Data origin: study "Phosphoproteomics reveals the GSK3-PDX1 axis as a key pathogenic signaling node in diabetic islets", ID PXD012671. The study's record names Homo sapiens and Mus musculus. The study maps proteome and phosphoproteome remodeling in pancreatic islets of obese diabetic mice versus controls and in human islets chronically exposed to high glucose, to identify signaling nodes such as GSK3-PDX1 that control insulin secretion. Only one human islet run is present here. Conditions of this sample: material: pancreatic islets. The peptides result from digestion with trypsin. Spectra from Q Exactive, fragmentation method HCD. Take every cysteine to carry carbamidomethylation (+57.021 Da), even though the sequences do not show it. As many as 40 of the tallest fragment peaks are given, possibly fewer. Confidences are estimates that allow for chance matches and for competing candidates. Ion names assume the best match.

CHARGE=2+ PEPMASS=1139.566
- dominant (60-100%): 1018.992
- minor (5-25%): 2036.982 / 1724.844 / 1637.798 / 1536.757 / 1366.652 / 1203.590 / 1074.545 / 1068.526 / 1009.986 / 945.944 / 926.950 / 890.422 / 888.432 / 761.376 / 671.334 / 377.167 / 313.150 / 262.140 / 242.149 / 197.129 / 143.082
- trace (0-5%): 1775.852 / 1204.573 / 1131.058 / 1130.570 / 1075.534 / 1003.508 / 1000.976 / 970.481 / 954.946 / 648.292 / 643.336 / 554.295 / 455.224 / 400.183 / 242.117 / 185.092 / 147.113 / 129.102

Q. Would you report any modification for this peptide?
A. Yes, deamidation on N20.

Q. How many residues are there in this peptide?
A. Length: 22 residues.

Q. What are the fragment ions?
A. 129.102: y1-H2O; 143.082: b2; 147.113: y1; 185.092: internal PS; 197.129: internal VP; 242.149: b3; 262.140: y2; 313.150: internal PSGA; 377.167: y3; 400.183: internal PSGAS; 554.295: b7; 648.292: y5; 761.376: y6; 890.422: y7; 926.950: y17++; 1003.508: y8; 1009.986: y19-H2O++; 1018.992: y19++; 1068.526: y20++; 1074.545: y9; 1075.534: b12; 1130.570: parent-H2O++; 1131.058: parent-NH3++; 1203.590: y10; 1204.573: b13; 1366.652: y11; 1536.757: y13; 1637.798: y14; 1724.844: y15; 2036.982: y19

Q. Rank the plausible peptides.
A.
- AAVPSGASTGIYEALELRDN[Deamidated]DK | 0.99